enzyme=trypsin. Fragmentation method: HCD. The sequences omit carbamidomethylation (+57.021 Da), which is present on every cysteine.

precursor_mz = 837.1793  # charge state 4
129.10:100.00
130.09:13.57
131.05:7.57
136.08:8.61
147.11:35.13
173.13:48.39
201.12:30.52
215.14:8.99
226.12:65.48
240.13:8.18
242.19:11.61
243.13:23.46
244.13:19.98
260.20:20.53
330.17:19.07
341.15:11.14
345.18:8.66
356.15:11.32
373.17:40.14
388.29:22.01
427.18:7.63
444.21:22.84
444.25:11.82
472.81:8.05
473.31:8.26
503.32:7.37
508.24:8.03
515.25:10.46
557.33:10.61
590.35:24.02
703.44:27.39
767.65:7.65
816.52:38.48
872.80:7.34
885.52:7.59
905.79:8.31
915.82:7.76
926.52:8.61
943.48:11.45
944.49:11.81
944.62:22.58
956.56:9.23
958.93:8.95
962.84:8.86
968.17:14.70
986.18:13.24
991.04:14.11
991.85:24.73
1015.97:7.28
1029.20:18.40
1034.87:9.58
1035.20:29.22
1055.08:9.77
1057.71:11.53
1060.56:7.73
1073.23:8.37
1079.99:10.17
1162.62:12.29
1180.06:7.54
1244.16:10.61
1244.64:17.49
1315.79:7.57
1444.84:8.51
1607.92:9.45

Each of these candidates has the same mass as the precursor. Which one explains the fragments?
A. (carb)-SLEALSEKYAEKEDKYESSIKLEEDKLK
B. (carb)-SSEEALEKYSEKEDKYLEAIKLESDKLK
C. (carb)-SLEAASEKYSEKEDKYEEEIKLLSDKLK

The answer is C. Matched b and y fragment ions: 11 for A, 6 for B and 24 for C.

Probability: 99%
Marked peaks: 129.10: y1-H2O; 130.09: y1-NH3; 131.05: b1; 136.08: Imm-Y; 147.11: y1; 173.13: int(LS-CO); 201.12: int(LS); 215.14: int(LE-CO); 226.12: b2-H2O; 242.19: y2-H2O; 243.13: int(LE); 244.13: b2; 260.20: y2; 345.18: a3; 373.17: b3; 388.29: y3; 444.21: b4; 444.25: int(LSDK); 472.81: y8++; 473.31: y8++ isotope; 503.32: y4; 508.24: int(SEKY); 515.25: b5; 590.35: y5; 703.44: y6; 816.52: y7; 944.49: y23+++; 944.62: y8; 968.17: y24+++; 991.85: y25+++; 1015.97: b17++; 1034.87: y26+++; 1035.20: y26+++ isotope; 1057.71: y9; 1162.62: y19++; 1244.16: y20++; 1315.79: y11; 1444.84: y12